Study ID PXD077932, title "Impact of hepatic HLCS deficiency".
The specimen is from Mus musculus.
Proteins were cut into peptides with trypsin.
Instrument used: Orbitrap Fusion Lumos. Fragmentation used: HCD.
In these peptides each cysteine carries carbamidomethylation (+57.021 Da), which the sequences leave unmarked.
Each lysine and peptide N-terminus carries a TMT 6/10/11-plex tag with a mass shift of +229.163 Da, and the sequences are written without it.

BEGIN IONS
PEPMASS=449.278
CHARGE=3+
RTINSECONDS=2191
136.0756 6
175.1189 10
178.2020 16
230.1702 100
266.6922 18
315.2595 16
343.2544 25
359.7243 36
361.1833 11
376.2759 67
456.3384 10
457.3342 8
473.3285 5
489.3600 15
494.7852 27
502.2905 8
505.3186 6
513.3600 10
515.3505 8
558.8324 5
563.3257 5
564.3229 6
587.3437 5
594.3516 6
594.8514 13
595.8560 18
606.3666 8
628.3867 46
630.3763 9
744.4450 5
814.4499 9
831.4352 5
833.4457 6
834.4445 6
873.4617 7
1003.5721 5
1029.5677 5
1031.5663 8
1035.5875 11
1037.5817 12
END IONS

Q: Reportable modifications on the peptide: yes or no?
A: No modification to report.

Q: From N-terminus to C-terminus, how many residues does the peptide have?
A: Its length is 8 residues.

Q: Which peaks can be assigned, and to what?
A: 376.2759 -> y1, 266.6922 -> y2^2, 359.7243 -> y4^2, 1003.5721 -> y7, 502.2905 -> y7^2, 343.2544 -> b1, 456.3384 -> b2, 513.3600 -> b3, 628.3867 -> b4, 814.4499 -> b6, 515.3505 -> y2-17, 630.3763 -> y3-17, 873.4617 -> y6-17, 315.2595 -> a1, 230.1702 -> tag ion

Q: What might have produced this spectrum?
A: IIGDADRK - almost certain, 99%

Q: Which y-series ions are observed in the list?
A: y1, y2, y4 and y7.

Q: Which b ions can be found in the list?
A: b1, b2, b3, b4 and b6.